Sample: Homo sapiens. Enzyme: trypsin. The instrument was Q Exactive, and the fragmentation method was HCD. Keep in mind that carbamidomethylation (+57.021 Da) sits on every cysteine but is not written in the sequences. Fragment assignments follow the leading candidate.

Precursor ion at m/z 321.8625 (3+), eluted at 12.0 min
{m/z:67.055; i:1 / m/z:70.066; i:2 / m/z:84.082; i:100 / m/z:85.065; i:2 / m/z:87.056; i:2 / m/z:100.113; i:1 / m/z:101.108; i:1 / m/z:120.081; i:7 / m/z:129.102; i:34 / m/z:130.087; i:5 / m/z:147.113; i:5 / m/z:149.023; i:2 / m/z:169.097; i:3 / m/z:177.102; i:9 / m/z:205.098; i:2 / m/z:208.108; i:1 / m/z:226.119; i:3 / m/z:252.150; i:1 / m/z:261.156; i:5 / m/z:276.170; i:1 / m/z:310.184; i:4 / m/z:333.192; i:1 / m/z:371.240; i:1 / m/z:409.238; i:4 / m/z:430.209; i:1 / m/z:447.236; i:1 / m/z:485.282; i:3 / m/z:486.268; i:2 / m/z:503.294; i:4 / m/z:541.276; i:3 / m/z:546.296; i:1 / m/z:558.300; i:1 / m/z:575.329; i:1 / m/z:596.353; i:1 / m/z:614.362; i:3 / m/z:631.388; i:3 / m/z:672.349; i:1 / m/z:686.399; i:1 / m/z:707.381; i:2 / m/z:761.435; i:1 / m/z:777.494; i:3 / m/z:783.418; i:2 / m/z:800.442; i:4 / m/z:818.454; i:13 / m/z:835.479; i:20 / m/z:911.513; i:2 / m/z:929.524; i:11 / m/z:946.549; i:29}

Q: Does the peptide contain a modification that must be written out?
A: Modifications to report: none.

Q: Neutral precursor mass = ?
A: The neutral mass is 962.566 Da, from (m/z − 1.00728) × 3.

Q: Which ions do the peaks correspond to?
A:
147.113,y1
261.156,y2
503.294,y4
252.150,y4++
631.388,y5
835.479,y7
333.192,b3
575.329,b5
409.238,b7++
129.102,y1-H2O
130.087,y1-NH3
371.240,y3-H2O
485.282,y4-H2O
486.268,y4-NH3
614.362,y5-NH3
761.435,y6-NH3
818.454,y7-NH3
169.097,b2-NH3
558.300,b5-NH3
686.399,b6-NH3
800.442,b7-NH3
101.108,a1
447.236,internal GFKN
84.082,imm K-NH3
87.056,imm N
120.081,imm F

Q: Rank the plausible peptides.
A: KGFKNKNK
P(correct): 99%
Next best: none found